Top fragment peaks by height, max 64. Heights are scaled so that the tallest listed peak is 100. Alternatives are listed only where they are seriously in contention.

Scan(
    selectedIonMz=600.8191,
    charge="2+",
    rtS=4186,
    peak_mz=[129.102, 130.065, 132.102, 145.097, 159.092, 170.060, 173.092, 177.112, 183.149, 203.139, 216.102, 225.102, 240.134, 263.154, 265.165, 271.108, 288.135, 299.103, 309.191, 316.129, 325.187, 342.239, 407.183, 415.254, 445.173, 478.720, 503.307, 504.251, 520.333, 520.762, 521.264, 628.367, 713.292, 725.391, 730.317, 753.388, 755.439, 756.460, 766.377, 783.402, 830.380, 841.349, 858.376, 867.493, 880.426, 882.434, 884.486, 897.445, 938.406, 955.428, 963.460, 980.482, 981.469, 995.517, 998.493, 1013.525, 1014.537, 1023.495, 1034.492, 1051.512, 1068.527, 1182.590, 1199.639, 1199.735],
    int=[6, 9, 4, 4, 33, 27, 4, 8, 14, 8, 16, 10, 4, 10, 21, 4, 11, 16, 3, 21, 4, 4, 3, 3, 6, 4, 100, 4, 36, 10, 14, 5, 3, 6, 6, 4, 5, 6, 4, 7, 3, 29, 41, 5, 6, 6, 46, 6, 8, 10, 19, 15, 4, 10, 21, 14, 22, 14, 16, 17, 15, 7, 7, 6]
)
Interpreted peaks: 132.102 y(1); 203.139 y(2); 628.367 y(6); 756.460 y(7); 1014.537 y(9); 316.129 b(2); 445.173 b(3); 783.402 b(6); 897.445 b(7); 998.493 b(8); 867.493 y(8)-H2O; 766.377 b(6)-NH3; 880.426 b(7)-NH3; 980.482 b(8)-H2O; 981.469 b(8)-NH3; 1051.512 b(9)-H2O; 288.135 a(2); 325.187 int. PIN; 159.092 imm W
Interpretation: WEEKPINTAL
Certainty: 0.99
Modified residues: none
Calculated mass: 1199.6186 Da
Precursor error: +4.2 ppm
Matched intensity: 25%
Bond coverage: 8 of 9
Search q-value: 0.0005
From protein: CDK5 regulatory subunit-associated protein 2 (CDK5RAP2, Q96SN8)
Taxon: Homo sapiens
Precursor neutral mass: 1199.624 Da
Order not shown by the fragments: P5-I6
Probably mixed in: WEEERQPIL, charge 2, m/z 600.31; its peaks: 342.239 y(3); 730.317 b(5); 755.439 y(6); 858.376 b(6); 884.486 y(7); 955.428 b(7); 1013.525 y(8)

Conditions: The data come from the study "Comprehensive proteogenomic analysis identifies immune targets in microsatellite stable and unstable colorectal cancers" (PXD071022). Taxon: Homo sapiens. Sample conditions: material: primary tumor tissue (colon); clinical group: colorectal adenocarcinoma; extract: HLA class I peptides (W6/32 immunoprecipitation). These are peptides measured without any protease digest. Instrument = Orbitrap Ascend.